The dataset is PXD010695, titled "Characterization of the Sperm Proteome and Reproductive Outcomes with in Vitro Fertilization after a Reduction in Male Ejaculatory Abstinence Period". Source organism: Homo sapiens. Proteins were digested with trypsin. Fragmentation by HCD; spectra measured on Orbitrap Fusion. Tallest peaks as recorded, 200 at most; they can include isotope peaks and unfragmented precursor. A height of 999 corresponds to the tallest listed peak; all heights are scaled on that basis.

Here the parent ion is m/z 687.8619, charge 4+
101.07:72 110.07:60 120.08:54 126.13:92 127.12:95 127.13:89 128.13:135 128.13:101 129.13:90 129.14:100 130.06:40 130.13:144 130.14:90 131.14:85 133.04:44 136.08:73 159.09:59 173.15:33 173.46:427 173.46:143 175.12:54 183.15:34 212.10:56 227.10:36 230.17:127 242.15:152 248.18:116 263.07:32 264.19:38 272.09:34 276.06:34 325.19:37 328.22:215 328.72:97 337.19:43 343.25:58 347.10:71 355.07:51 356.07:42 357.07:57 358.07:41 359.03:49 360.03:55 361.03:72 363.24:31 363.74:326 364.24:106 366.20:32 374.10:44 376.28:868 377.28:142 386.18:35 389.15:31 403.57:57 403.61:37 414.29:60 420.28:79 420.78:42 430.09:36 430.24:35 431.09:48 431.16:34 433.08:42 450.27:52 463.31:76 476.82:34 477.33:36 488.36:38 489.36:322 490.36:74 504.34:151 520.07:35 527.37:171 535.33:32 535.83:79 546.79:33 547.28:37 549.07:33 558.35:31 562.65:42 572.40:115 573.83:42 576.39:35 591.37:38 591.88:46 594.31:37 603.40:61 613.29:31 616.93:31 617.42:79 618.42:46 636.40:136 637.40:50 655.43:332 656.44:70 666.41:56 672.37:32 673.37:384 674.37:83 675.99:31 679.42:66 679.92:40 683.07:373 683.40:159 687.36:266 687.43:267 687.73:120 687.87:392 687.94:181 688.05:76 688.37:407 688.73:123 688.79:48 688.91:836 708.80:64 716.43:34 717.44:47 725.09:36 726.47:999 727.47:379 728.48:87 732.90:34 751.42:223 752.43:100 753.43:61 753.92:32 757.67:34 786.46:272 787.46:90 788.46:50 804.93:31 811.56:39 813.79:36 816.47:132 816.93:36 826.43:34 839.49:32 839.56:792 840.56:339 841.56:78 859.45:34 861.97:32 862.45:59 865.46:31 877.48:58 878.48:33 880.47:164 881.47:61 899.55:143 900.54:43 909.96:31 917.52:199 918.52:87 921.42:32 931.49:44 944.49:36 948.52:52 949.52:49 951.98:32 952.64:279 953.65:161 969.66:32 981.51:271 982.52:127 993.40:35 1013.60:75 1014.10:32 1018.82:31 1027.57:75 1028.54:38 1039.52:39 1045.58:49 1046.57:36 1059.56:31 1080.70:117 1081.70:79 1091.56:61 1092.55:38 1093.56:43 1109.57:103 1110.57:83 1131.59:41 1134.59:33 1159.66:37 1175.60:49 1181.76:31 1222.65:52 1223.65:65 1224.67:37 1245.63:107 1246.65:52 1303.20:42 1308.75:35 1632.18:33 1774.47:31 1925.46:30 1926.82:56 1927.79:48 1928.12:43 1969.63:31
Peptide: [+229.1629]-LSQDILC[+57.0215]DALQQWAC[+57.0215]NNIK[+229.1629]
How sure: 0.99
Mods: a TMT 6/10/11-plex tag on the N-terminus, carbamidomethylation on C7, carbamidomethylation on C15 and a TMT 6/10/11-plex tag on K19
Elemental formula: C113[13C]8H196N30[15N]2O36S2
Precursor error: +1.6 ppm
Intensity explained: 22%
Cleavages seen: 14 of 18
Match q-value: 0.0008
Protein: Small membrane A-kinase anchor protein (C2orf88, Q9BSF0)
Location: 65-83
Taxon: Homo sapiens
Residues the ladder does not order: S2-Q3, D8-A9, L10-Q12
Matched peaks: 376.28 (y1), 673.37 (b4), 489.36 (y2), 786.46 (b5), 130.13 (reporter ion), 899.55 (b6), 377.28 (y1 isotope), 128.13 (reporter ion), 230.17 (whole tag), 1245.63 (b9), 128.13 (reporter ion), 129.14 (reporter ion), 127.12 (reporter ion), 126.13 (reporter ion), 129.13 (reporter ion), 130.14 (reporter ion), 787.46 (b5 isotope), 127.13 (reporter ion), 131.14 (reporter ion), 674.37 (b4 isotope), 490.36 (y2 isotope), 101.07 (immonium Q), 347.10 (int(C[+57.0215]DA)), 603.40 (y3), 159.09 (immonium W), 877.48 (y5), 343.25 (b1), 948.52 (y6), 788.46 (b5 2nd isotope), 949.52 (y6 isotope), 717.44 (y4), 931.49 (y6-NH3), 133.04 (immonium C(cam)), 386.18 (int(QWA)), 1134.59 (y7), 878.48 (y5 isotope), 1059.56 (b7), 389.15 (int(LC[+57.0215]D)), 558.35 (b3)